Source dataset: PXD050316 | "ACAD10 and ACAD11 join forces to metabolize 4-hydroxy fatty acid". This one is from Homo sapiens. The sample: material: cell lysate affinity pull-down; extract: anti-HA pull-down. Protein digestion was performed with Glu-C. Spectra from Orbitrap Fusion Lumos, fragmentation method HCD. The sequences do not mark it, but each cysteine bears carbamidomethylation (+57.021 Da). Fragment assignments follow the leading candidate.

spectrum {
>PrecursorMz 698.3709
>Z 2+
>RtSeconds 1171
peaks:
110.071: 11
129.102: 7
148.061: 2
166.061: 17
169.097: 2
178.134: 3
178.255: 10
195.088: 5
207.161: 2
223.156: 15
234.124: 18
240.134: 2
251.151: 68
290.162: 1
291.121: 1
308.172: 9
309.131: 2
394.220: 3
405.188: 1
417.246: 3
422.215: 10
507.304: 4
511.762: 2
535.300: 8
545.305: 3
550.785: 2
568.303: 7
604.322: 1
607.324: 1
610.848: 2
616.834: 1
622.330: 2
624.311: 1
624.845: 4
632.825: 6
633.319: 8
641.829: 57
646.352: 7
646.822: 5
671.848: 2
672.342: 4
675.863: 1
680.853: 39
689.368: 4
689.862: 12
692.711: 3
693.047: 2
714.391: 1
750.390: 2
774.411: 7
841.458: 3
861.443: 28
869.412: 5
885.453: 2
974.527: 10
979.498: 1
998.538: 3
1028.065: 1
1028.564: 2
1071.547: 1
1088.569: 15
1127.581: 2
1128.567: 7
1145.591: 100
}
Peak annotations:
* 148.061 = y1
* 417.246 = y3
* 545.305 = y4
* 646.352 = y5
* 774.411 = y6
* 861.443 = y7
* 974.527 = y8
* 1088.569 = y9
* 1145.591 = y10
* 641.829 = y11++
* 251.151 = b2
* 308.172 = b3
* 422.215 = b4
* 535.300 = b5
* 622.330 = b6
* 750.390 = b7
* 979.498 = b9
* 568.303 = b10++
* 624.845 = b11++
* 1071.547 = y9-NH3
* 1127.581 = y10-H2O
* 1128.567 = y10-NH3
* 632.825 = y11-H2O++
* 633.319 = y11-NH3++
* 290.162 = b3-H2O
* 405.188 = b4-NH3
* 604.322 = b6-H2O
* 223.156 = a2
* 394.220 = a4
* 507.304 = a5
* 689.368 = precursor-H2O++
* 689.862 = precursor-NH3++
* 195.088 = int. HG
* 309.131 = int. HGN
* 110.071 = imm H
What it could be:
1. LHGNLSQTQRLE 0.99
Modifications: none | Formula: C58H98N20O20 | Calculated mass: 1394.7266 Da | Mass error: +0.4 ppm | Intensity explained: 75% | Bonds covered: 11 of 11 | Order not fixed by the main ion series: none